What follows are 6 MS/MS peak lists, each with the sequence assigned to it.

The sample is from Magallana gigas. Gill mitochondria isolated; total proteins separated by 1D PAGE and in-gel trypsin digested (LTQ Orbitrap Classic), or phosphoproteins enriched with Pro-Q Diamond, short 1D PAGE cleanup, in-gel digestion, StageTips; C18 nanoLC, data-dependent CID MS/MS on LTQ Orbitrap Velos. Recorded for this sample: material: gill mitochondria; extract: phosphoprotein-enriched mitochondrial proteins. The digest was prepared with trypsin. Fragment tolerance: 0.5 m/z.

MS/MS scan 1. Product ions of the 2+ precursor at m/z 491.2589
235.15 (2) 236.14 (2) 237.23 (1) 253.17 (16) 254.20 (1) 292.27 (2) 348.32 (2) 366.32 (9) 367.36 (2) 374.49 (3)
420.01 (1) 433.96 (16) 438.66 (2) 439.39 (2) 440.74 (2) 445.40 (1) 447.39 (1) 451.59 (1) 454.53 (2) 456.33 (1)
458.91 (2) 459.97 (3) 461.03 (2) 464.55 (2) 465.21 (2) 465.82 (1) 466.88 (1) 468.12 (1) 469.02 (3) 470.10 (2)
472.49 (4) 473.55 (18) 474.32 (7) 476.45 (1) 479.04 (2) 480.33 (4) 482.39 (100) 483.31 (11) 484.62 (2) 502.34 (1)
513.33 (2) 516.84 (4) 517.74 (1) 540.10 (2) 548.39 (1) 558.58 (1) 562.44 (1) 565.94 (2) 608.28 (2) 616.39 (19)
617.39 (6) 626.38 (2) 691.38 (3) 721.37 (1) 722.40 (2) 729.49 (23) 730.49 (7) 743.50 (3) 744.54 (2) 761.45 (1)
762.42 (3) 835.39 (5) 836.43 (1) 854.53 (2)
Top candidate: DHINQNLK (confidence 99%)
Order not fixed by the main ion series: Q5-L7
Fragment assignments:
235.15 (2)(b2-H2O) 236.14 (2)(b2-NH3) 237.23 (1)(?) 253.17 (16)(b2) 254.20 (1)(?) 292.27 (2)(?) 348.32 (2)(?) 366.32 (9)(b3) 367.36 (2)(b3 iso1) 374.49 (3)(?)
420.01 (1)(?) 433.96 (16)(y7++) 438.66 (2)(?) 439.39 (2)(?) 440.74 (2)(?) 445.40 (1)(?) 447.39 (1)(?) 451.59 (1)(?) 454.53 (2)(?) 456.33 (1)(?)
458.91 (2)(?) 459.97 (3)(?) 461.03 (2)(?) 464.55 (2)(?) 465.21 (2)(?) 465.82 (1)(?) 466.88 (1)(?) 468.12 (1)(?) 469.02 (3)(?) 470.10 (2)(?)
472.49 (4)(?) 473.55 (18)(?) 474.32 (7)(?) 476.45 (1)(?) 479.04 (2)(?) 480.33 (4)(b4) 482.39 (100)(precursor-H2O++) 483.31 (11)(?) 484.62 (2)(?) 502.34 (1)(?)
513.33 (2)(?) 516.84 (4)(?) 517.74 (1)(?) 540.10 (2)(?) 548.39 (1)(?) 558.58 (1)(?) 562.44 (1)(?) 565.94 (2)(?) 608.28 (2)(?) 616.39 (19)(y5)
617.39 (6)(y5 iso1) 626.38 (2)(?) 691.38 (3)(?) 721.37 (1)(?) 722.40 (2)(?) 729.49 (23)(y6) 730.49 (7)(y6 iso1) 743.50 (3)(?) 744.54 (2)(?) 761.45 (1)(?)
762.42 (3)(?) 835.39 (5)(b7) 836.43 (1)(b7 iso1) 854.53 (2)(?)

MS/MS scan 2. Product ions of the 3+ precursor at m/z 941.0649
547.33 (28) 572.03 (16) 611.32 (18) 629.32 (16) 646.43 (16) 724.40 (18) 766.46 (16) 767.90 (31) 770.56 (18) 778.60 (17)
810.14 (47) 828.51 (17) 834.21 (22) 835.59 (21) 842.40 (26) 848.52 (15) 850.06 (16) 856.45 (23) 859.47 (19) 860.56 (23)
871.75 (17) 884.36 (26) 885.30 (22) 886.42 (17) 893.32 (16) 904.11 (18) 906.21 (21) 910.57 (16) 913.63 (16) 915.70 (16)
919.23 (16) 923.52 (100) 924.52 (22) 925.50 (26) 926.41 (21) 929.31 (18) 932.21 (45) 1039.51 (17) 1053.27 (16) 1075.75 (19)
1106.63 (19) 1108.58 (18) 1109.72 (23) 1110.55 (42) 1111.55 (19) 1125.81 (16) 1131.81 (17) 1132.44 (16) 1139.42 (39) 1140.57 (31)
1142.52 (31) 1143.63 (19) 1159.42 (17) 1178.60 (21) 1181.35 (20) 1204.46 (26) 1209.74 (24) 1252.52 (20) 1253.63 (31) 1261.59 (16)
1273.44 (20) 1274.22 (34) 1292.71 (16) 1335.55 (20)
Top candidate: FQPMSTSETAWC(+57.02)WVGQDFSDNEAK (confidence 90%)
Order not fixed by the main ion series: F1-A10, C12-W13, G15-Q16, F18-D20, N21-K24
Fragment assignments:
547.33 (28)(?) 572.03 (16)(?) 611.32 (18)(?) 629.32 (16)(?) 646.43 (16)(?) 724.40 (18)(?) 766.46 (16)(?) 767.90 (31)(?) 770.56 (18)(?) 778.60 (17)(y13++)
810.14 (47)(y7) 828.51 (17)(?) 834.21 (22)(?) 835.59 (21)(?) 842.40 (26)(?) 848.52 (15)(?) 850.06 (16)(?) 856.45 (23)(b14++) 859.47 (19)(?) 860.56 (23)(?)
871.75 (17)(y14++) 884.36 (26)(?) 885.30 (22)(?) 886.42 (17)(?) 893.32 (16)(?) 904.11 (18)(?) 906.21 (21)(?) 910.57 (16)(?) 913.63 (16)(?) 915.70 (16)(?)
919.23 (16)(?) 923.52 (100)(?) 924.52 (22)(?) 925.50 (26)(y8) 926.41 (21)(?) 929.31 (18)(?) 932.21 (45)(?) 1039.51 (17)(?) 1053.27 (16)(?) 1075.75 (19)(?)
1106.63 (19)(?) 1108.58 (18)(?) 1109.72 (23)(?) 1110.55 (42)(y10) 1111.55 (19)(y10 iso1) 1125.81 (16)(?) 1131.81 (17)(?) 1132.44 (16)(?) 1139.42 (39)(?) 1140.57 (31)(?)
1142.52 (31)(?) 1143.63 (19)(?) 1159.42 (17)(?) 1178.60 (21)(?) 1181.35 (20)(b20++) 1204.46 (26)(?) 1209.74 (24)(y11) 1252.52 (20)(?) 1253.63 (31)(?) 1261.59 (16)(?)
1273.44 (20)(?) 1274.22 (34)(?) 1292.71 (16)(?) 1335.55 (20)(?)

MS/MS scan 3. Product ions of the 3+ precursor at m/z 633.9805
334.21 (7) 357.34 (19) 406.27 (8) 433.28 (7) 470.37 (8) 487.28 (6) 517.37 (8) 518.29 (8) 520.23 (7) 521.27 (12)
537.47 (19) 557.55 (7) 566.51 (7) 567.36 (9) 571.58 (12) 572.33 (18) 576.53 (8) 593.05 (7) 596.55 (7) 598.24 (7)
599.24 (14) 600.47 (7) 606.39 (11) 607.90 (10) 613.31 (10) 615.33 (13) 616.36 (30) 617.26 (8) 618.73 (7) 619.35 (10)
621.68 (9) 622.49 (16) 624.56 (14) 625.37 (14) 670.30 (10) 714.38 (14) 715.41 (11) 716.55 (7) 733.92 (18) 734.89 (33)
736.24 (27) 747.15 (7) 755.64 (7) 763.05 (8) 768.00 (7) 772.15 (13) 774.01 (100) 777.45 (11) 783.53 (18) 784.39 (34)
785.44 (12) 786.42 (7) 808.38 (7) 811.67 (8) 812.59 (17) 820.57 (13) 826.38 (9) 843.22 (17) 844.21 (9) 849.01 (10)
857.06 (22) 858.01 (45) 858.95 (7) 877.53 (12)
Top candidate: ALYDYTVTEEDELPLK at M+1 (confidence 90%)
Order not fixed by the main ion series: A1-L2, Y3-V7, T8-E9, L15-K16
Fragment assignments:
334.21 (7)(?) 357.34 (19)(y3) 406.27 (8)(?) 433.28 (7)(?) 470.37 (8)(y4) 487.28 (6)(?) 517.37 (8)(?) 518.29 (8)(?) 520.23 (7)(?) 521.27 (12)(?)
537.47 (19)(y9++) 557.55 (7)(?) 566.51 (7)(?) 567.36 (9)(?) 571.58 (12)(?) 572.33 (18)(?) 576.53 (8)(?) 593.05 (7)(?) 596.55 (7)(?) 598.24 (7)(?)
599.24 (14)(y5) 600.47 (7)(?) 606.39 (11)(?) 607.90 (10)(?) 613.31 (10)(?) 615.33 (13)(?) 616.36 (30)(?) 617.26 (8)(?) 618.73 (7)(?) 619.35 (10)(?)
621.68 (9)(?) 622.49 (16)(?) 624.56 (14)(?) 625.37 (14)(?) 670.30 (10)(?) 714.38 (14)(y6) 715.41 (11)(?) 716.55 (7)(?) 733.92 (18)(?) 734.89 (33)(?)
736.24 (27)(?) 747.15 (7)(?) 755.64 (7)(?) 763.05 (8)(?) 768.00 (7)(?) 772.15 (13)(?) 774.01 (100)(?) 777.45 (11)(?) 783.53 (18)(?) 784.39 (34)(?)
785.44 (12)(?) 786.42 (7)(?) 808.38 (7)(b7-H2O) 811.67 (8)(?) 812.59 (17)(?) 820.57 (13)(b14++) 826.38 (9)(b7) 843.22 (17)(y7) 844.21 (9)(y7 iso1) 849.01 (10)(?)
857.06 (22)(?) 858.01 (45)(y14++) 858.95 (7)(?) 877.53 (12)(?)

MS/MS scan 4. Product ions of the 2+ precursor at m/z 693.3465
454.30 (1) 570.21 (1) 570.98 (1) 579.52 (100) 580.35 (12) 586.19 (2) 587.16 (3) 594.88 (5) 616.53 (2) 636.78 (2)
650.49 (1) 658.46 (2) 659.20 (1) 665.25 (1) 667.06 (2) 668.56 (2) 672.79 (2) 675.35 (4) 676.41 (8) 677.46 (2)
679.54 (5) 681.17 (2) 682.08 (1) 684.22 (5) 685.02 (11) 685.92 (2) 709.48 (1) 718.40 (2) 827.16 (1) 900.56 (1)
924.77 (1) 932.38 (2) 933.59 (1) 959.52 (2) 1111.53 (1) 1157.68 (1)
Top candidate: IDPGASNDELVQK (confidence 85%)
Order not fixed by the main ion series: I1-D2, P3-A5, S6-D8, E9-K13
Fragment assignments:
454.30 (1)(?) 570.21 (1)(?) 570.98 (1)(?) 579.52 (100)(y11++) 580.35 (12)(?) 586.19 (2)(?) 587.16 (3)(?) 594.88 (5)(?) 616.53 (2)(y5) 636.78 (2)(?)
650.49 (1)(?) 658.46 (2)(?) 659.20 (1)(?) 665.25 (1)(?) 667.06 (2)(?) 668.56 (2)(?) 672.79 (2)(?) 675.35 (4)(?) 676.41 (8)(?) 677.46 (2)(?)
679.54 (5)(?) 681.17 (2)(?) 682.08 (1)(?) 684.22 (5)(precursor-H2O++) 685.02 (11)(?) 685.92 (2)(?) 709.48 (1)(?) 718.40 (2)(?) 827.16 (1)(?) 900.56 (1)(?)
924.77 (1)(?) 932.38 (2)(y8) 933.59 (1)(?) 959.52 (2)(?) 1111.53 (1)(?) 1157.68 (1)(?)

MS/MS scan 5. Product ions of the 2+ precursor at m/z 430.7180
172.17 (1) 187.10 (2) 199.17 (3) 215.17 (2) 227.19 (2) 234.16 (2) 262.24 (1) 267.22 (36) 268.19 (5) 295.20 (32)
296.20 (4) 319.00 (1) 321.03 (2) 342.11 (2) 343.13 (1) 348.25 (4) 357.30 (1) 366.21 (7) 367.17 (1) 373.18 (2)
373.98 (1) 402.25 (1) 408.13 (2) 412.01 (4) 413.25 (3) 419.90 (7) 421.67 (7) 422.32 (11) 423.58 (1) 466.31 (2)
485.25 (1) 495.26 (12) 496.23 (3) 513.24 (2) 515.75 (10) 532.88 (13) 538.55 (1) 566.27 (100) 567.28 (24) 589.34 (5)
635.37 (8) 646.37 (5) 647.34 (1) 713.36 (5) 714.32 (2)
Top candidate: FFAFGSGK (confidence 99%)
Order not fixed by the main ion series: F4-G7
Fragment assignments:
172.17 (1)(?) 187.10 (2)(?) 199.17 (3)(?) 215.17 (2)(?) 227.19 (2)(?) 234.16 (2)(?) 262.24 (1)(?) 267.22 (36)(a2) 268.19 (5)(?) 295.20 (32)(b2)
296.20 (4)(?) 319.00 (1)(?) 321.03 (2)(?) 342.11 (2)(?) 343.13 (1)(?) 348.25 (4)(?) 357.30 (1)(?) 366.21 (7)(b3) 367.17 (1)(b3 iso1) 373.18 (2)(?)
373.98 (1)(?) 402.25 (1)(?) 408.13 (2)(?) 412.01 (4)(?) 413.25 (3)(?) 419.90 (7)(?) 421.67 (7)(?) 422.32 (11)(?) 423.58 (1)(?) 466.31 (2)(?)
485.25 (1)(?) 495.26 (12)(y5) 496.23 (3)(y5 iso1) 513.24 (2)(?) 515.75 (10)(?) 532.88 (13)(?) 538.55 (1)(?) 566.27 (100)(y6) 567.28 (24)(y6 iso1) 589.34 (5)(?)
635.37 (8)(?) 646.37 (5)(?) 647.34 (1)(?) 713.36 (5)(y7) 714.32 (2)(b7)

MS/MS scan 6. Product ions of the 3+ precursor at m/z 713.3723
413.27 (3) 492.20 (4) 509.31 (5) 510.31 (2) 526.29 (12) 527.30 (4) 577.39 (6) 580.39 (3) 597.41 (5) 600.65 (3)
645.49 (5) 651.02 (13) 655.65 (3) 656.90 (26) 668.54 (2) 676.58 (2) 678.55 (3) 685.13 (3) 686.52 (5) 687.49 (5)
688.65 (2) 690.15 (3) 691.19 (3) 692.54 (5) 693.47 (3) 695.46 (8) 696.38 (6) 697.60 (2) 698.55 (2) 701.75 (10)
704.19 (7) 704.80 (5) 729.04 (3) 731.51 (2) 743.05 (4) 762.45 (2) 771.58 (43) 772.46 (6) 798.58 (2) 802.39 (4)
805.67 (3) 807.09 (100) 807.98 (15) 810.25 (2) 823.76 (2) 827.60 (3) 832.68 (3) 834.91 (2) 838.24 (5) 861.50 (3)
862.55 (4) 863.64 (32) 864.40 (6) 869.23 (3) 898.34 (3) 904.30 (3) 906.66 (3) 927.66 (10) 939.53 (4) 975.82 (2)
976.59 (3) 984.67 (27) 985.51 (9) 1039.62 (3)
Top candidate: AVNQIAGALFTIHGPGDVSDR (confidence 99%)
Order not fixed by the main ion series: A1-V2, G7-L9, F10-I12, G14-R21
Fragment assignments:
413.27 (3)(b4) 492.20 (4)(?) 509.31 (5)(?) 510.31 (2)(?) 526.29 (12)(b5) 527.30 (4)(b5 iso1) 577.39 (6)(?) 580.39 (3)(?) 597.41 (5)(b6) 600.65 (3)(?)
645.49 (5)(?) 651.02 (13)(y12++) 655.65 (3)(?) 656.90 (26)(y19+++) 668.54 (2)(?) 676.58 (2)(?) 678.55 (3)(?) 685.13 (3)(?) 686.52 (5)(?) 687.49 (5)(?)
688.65 (2)(?) 690.15 (3)(?) 691.19 (3)(?) 692.54 (5)(?) 693.47 (3)(?) 695.46 (8)(?) 696.38 (6)(?) 697.60 (2)(?) 698.55 (2)(?) 701.75 (10)(?)
704.19 (7)(?) 704.80 (5)(?) 729.04 (3)(?) 731.51 (2)(?) 743.05 (4)(?) 762.45 (2)(?) 771.58 (43)(y15++) 772.46 (6)(?) 798.58 (2)(?) 802.39 (4)(y8)
805.67 (3)(?) 807.09 (100)(y16++) 807.98 (15)(?) 810.25 (2)(?) 823.76 (2)(?) 827.60 (3)(?) 832.68 (3)(?) 834.91 (2)(?) 838.24 (5)(?) 861.50 (3)(?)
862.55 (4)(?) 863.64 (32)(y17++) 864.40 (6)(?) 869.23 (3)(?) 898.34 (3)(?) 904.30 (3)(?) 906.66 (3)(?) 927.66 (10)(y18++) 939.53 (4)(y9) 975.82 (2)(?)
976.59 (3)(?) 984.67 (27)(y19++) 985.51 (9)(?) 1039.62 (3)(?)